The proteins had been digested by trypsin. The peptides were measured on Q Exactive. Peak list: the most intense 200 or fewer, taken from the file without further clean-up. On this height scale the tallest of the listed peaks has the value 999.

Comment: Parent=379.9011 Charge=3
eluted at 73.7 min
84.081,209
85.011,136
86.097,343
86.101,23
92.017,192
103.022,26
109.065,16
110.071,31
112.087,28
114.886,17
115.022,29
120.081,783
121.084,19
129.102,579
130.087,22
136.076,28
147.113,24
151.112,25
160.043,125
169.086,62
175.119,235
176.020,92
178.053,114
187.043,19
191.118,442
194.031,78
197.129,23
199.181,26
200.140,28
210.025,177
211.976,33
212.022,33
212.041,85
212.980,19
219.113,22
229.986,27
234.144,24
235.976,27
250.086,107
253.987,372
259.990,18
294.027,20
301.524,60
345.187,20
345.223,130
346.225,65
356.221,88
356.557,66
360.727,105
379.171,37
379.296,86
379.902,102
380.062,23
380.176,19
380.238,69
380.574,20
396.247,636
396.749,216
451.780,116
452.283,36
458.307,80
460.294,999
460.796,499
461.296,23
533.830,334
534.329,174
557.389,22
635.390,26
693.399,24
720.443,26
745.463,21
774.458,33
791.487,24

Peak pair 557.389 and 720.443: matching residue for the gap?
The distance between the peaks is 163.054, which fits the residue mass of tyrosine (Y), 163.063.

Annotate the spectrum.
* 84.081 = imm. K-NH3
* 86.097 = imm. L/I
* 112.087 = imm. R-NH3
* 120.081 = imm. F
* 121.084 = imm. F M+1
* 136.076 = imm. Y
* 175.119 = y1
* 191.118 = a2
* 200.140 = internal-KA
* 219.113 = b2
* 356.221 = y8³⁺
* 356.557 = y8³⁺ M+1
* 360.727 = y5²⁺
* 379.902 = precursor³⁺
* 380.238 = precursor³⁺ M+1
* 380.574 = precursor³⁺ M+2
* 396.247 = y6²⁺
* 396.749 = y6²⁺ M+1
* 451.780 = y7-NH3²⁺
* 452.283 = y7-NH3²⁺ M+1
* 460.294 = y7²⁺
* 460.796 = y7²⁺ M+1
* 461.296 = y7²⁺ M+2
* 533.830 = y8²⁺
* 534.329 = y8²⁺ M+1
* 557.389 = y4
* 720.443 = y5
* 774.458 = y6-NH3
* 791.487 = y6

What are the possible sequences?
* AFKAYLIRR, almost certain